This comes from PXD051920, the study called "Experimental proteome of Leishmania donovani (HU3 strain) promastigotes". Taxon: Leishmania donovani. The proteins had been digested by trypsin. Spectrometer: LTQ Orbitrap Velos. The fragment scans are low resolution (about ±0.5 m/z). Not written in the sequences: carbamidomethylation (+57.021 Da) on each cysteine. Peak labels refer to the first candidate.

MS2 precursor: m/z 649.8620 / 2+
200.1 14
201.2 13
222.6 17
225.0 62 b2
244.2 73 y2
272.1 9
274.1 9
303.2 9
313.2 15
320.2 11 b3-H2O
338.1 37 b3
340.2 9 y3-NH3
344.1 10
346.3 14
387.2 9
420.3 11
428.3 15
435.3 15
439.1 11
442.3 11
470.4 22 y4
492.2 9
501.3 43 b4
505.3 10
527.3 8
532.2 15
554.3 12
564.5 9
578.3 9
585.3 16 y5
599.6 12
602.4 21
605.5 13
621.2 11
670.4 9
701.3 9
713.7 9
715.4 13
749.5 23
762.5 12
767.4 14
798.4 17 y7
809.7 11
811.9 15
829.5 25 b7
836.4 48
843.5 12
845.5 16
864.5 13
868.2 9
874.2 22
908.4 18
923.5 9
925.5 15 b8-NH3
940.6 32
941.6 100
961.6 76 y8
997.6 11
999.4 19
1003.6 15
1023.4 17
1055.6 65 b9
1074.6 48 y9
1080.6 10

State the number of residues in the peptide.
11 residues.

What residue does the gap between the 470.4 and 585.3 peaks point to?
The gap amounts to 114.9; the matching residue is aspartate (D) at residue mass 115.0.

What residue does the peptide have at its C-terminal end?
K, lysine.

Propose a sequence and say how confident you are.
- SHLYNVDLIPK	secure, 99%